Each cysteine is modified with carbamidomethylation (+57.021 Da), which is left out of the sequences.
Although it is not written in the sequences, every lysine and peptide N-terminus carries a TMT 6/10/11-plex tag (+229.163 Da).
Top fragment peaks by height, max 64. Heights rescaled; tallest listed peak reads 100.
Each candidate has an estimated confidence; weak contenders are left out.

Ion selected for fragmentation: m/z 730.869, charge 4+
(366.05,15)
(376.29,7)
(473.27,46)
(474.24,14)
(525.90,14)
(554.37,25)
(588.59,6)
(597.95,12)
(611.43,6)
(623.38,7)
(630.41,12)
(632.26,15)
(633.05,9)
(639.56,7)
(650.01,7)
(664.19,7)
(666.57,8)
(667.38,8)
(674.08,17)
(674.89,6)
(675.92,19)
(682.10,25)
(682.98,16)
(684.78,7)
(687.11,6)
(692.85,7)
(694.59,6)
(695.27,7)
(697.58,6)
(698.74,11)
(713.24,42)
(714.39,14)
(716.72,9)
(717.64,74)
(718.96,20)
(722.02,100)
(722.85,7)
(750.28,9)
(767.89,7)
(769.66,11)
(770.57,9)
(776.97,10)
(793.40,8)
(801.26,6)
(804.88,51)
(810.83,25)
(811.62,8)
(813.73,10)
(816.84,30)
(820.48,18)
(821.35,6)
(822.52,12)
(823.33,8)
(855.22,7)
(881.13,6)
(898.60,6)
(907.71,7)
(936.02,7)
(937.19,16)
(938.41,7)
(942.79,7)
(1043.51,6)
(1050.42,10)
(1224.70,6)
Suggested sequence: AQS(ph)LIDLGSSSSTSSTASLSGNSPK - fairly high, 95%
Mods: phosphorylation on S3
Calculated mass: 2919.4480 Da
Intensity explained: 31%
Backbone bonds with an ion: 8 of 24
Protein: Intersectin-2 (ITSN2, Q9NZM3)
Measured neutral mass: 2919.447 Da
Residues the ladder does not order: A1-D6, S12-S20, G21-S23
Marked peaks:
473.27: y2
713.24: y5-H2O
816.84: b15-H3PO4 2+
554.37: b8 2+
820.48: y15 2+
674.08: y4 or y12-H2O 2+
937.19: b6
366.05: y5 2+
714.39: y5-H2O iso1
474.24: y2 iso1
822.52: b14 2+ or b5
1050.42: b7
776.97: y14 2+
376.29: y1
936.02: y18 2+
801.26: y6-NH3

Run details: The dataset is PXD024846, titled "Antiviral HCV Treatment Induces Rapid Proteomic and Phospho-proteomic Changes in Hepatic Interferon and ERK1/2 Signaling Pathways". The sample originates from Homo sapiens. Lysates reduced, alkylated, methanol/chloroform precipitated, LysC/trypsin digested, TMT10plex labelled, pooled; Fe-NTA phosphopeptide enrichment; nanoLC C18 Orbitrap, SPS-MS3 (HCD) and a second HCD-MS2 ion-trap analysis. Source instrument: Orbitrap Fusion. The fragment scans are low resolution (about ±0.5 m/z).